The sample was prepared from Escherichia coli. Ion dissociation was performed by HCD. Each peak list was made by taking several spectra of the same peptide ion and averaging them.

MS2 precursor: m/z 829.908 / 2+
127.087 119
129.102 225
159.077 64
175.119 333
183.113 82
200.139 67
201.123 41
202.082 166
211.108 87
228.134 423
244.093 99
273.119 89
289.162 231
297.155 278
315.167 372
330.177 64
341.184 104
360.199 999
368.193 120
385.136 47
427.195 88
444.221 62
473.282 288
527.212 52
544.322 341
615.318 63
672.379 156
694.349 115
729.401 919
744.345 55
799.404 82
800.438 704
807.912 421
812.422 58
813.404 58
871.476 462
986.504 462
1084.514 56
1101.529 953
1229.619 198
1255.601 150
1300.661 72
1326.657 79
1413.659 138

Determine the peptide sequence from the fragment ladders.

Precursor m/z = 829.908, charge = 2+, neutral mass = 1657.801 Da.

y ions: C-terminus first, starting mass water plus a proton (19.018):
y1 175.119: +156.101 = R
y2 289.162: +114.043 = N
y3 360.199: +71.037 = A
y4 473.282: +113.083 = L/I
y5 544.322: +71.040 = A
y6 672.379: +128.057 = Q
y7 729.401: +57.022 = G
y8 800.438: +71.037 = A
y9 871.476: +71.038 = A
y10 986.504: +115.028 = D
y11 1101.529: +115.025 = D
The whole peptide (MH+) lies 557.28 above the last y ion, matching residues left unassigned

b series, read from the N-terminus, starting from a proton (1.007):
b2 228.134: +227.127 = perhaps A + R, or L/I + N, or Q + V (order unknown)
b3 315.167: +87.033 = S

Given the precursor mass, the b ion at 315.167 and the y ion at 1101.529 break bonds that are 243.12 apart: perhaps D + K, or G + W, or R + S (order unknown)

That gives (227.127 Da)S(243.12 Da)DDAAGQALANR; these steps do not settle the rest. Mass does not tell L from I, so L stands for either.

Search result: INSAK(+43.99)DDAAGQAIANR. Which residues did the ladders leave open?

Gap 227.127 -> IN (227.127)
Gap 243.12 -> AK(+43.99) (243.122)
Calculated mass 1657.802 Da; observed 1657.801 Da.

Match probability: 0.99
Annotated peaks:
* 360.199 = y3
* 1101.529 = y11
* 729.401 = y7
* 800.438 = y8
* 871.476 = y9
* 986.504 = y10
* 228.134 = b2
* 315.167 = b3
* 544.322 = y5
* 175.119 = y1
* 473.282 = y4
* 297.155 = b3-H2O
* 289.162 = y2
* 202.082 = internal-NS
* 672.379 = y6
* 1255.601 = y12-H2O
* 368.193 = b4-H2O
* 273.119 = internal-NSA
* 211.108 = b2-NH3
* 200.139 = a2
* 159.077 = internal-SA